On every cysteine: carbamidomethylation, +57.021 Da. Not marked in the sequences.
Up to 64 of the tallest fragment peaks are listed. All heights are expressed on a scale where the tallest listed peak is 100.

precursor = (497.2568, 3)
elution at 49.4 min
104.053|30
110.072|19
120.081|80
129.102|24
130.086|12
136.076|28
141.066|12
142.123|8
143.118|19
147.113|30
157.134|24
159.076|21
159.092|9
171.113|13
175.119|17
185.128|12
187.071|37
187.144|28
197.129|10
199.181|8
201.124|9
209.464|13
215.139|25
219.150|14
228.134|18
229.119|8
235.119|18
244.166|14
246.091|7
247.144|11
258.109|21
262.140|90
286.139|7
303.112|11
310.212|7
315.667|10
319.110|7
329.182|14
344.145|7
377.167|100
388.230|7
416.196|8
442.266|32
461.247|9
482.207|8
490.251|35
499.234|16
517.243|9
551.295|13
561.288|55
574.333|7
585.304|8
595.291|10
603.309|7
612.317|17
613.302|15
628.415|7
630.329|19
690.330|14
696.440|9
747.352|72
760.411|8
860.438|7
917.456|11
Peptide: ITLNMGLGEAIN[Deamidated]DK - almost certain, 99%
Modifications: deamidation on N12; Chemical formula: C63H108N16O23S; Theoretical neutral mass: 1488.7494 Da; Error: -0.6 ppm; Cleavages seen: 11 of 13; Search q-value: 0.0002; Source protein: Large ribosomal subunit protein uL5 (rplE, Q0K631); Position in protein: 35-48; Organism: Cupriavidus necator; Measured neutral mass: 1488.749 Da; Residues whose order the peaks leave open: I1-T2, L3-N4
Identified fragments:
104.053|30 (Imm-M)
110.072|19 (none)
120.081|80 (none)
129.102|24 (y1-H2O)
130.086|12 (y1-NH3)
136.076|28 (none)
141.066|12 (none)
142.123|8 (none)
143.118|19 (internal GL-CO)
147.113|30 (y1)
157.134|24 (internal AI-CO)
159.076|21 (internal GE-CO)
159.092|9 (none)
171.113|13 (internal GL)
175.119|17 (none)
185.128|12 (internal AI)
187.071|37 (internal GE)
187.144|28 (a2)
197.129|10 (b2-H2O)
199.181|8 (none)
201.124|9 (internal IN[Deamidated]-CO)
209.464|13 (none)
215.139|25 (b2)
219.150|14 (none)
228.134|18 (internal LN)
229.119|8 (internal IN[Deamidated])
235.119|18 (none)
244.166|14 (none)
246.091|7 (internal NM)
247.144|11 (none)
258.109|21 (internal GEA)
262.140|90 (y2)
286.139|7 (none)
303.112|11 (internal NMG)
310.212|7 (b3-H2O)
315.667|10 (none)
319.110|7 (none)
329.182|14 (internal TLN)
344.145|7 (internal IN[Deamidated]D)
377.167|100 (y3)
388.230|7 (none)
416.196|8 (internal LNMG)
442.266|32 (b4)
461.247|9 (none)
482.207|8 (none)
490.251|35 (y4)
499.234|16 (none)
517.243|9 (none)
551.295|13 (none)
561.288|55 (y5)
574.333|7 (none)
585.304|8 (none)
595.291|10 (none)
603.309|7 (none)
612.317|17 (b6-H2O)
613.302|15 (b6-NH3)
628.415|7 (none)
630.329|19 (b6)
690.330|14 (y6)
696.440|9 (none)
747.352|72 (y7)
760.411|8 (none)
860.438|7 (y8)
917.456|11 (y9)

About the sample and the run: The sample was taken from Cupriavidus necator H16. Experimental condition: strain: H16 (DSM 428); genome: GCA_000009285.2; material: whole cells; setting: chemostat steady state; medium: minimal medium, ammonium limitation (fructose carbon source); dilution rate: 0.20 per hour. The proteins had been digested by trypsin. Spectra from Q Exactive HF, fragmentation method HCD.